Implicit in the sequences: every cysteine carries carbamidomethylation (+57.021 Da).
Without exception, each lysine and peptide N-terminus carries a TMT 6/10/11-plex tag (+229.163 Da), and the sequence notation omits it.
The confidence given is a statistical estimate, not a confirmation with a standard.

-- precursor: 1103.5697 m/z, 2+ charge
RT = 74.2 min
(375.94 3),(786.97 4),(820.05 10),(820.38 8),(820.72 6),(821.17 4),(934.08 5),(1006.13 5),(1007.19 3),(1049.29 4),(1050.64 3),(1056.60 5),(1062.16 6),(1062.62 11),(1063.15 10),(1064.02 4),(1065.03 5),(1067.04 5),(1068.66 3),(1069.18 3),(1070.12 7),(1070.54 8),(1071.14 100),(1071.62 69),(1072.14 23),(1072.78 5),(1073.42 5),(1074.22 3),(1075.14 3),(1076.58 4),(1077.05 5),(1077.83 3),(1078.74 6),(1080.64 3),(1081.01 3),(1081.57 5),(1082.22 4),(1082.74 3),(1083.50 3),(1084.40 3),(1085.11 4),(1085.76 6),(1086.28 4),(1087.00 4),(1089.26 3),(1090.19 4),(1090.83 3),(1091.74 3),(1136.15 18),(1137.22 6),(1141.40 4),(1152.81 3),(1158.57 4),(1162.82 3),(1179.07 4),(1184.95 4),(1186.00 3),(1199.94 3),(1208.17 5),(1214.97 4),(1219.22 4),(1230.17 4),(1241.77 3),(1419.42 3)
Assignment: MALNQFSDM[Oxidation]SFAEIK
Estimated confidence: 0.60
Alternative assignments: -
What each peak is:
(375.94 3) <y1>,(786.97 4) <b5>,(820.05 10) <?>,(820.38 8) <?>,(820.72 6) <?>,(821.17 4) <?>,(934.08 5) <b6>,(1006.13 5) <?>,(1007.19 3) <?>,(1049.29 4) <?>,(1050.64 3) <?>,(1056.60 5) <?>,(1062.16 6) <?>,(1062.62 11) <?>,(1063.15 10) <?>,(1064.02 4) <?>,(1065.03 5) <?>,(1067.04 5) <?>,(1068.66 3) <?>,(1069.18 3) <?>,(1070.12 7) <y7>,(1070.54 8) <?>,(1071.14 100) <?>,(1071.62 69) <?>,(1072.14 23) <?>,(1072.78 5) <?>,(1073.42 5) <?>,(1074.22 3) <?>,(1075.14 3) <?>,(1076.58 4) <?>,(1077.05 5) <?>,(1077.83 3) <?>,(1078.74 6) <?>,(1080.64 3) <?>,(1081.01 3) <?>,(1081.57 5) <?>,(1082.22 4) <?>,(1082.74 3) <?>,(1083.50 3) <?>,(1084.40 3) <?>,(1085.11 4) <?>,(1085.76 6) <?>,(1086.28 4) <?>,(1087.00 4) <?>,(1089.26 3) <?>,(1090.19 4) <?>,(1090.83 3) <?>,(1091.74 3) <?>,(1136.15 18) <b8>,(1137.22 6) <b8 isotope>,(1141.40 4) <?>,(1152.81 3) <?>,(1158.57 4) <?>,(1162.82 3) <?>,(1179.07 4) <?>,(1184.95 4) <?>,(1186.00 3) <?>,(1199.94 3) <?>,(1208.17 5) <?>,(1214.97 4) <?>,(1219.22 4) <?>,(1230.17 4) <?>,(1241.77 3) <?>,(1419.42 3) <y10>

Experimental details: Taxonomy: Homo sapiens. Conditions of this sample: material: lens capsule; fraction: 29% acetonitrile elution step. Protease for the digest: trypsin. Instrument: Orbitrap Fusion; fragmentation: CID. The fragment scans are low resolution (about ±0.5 m/z).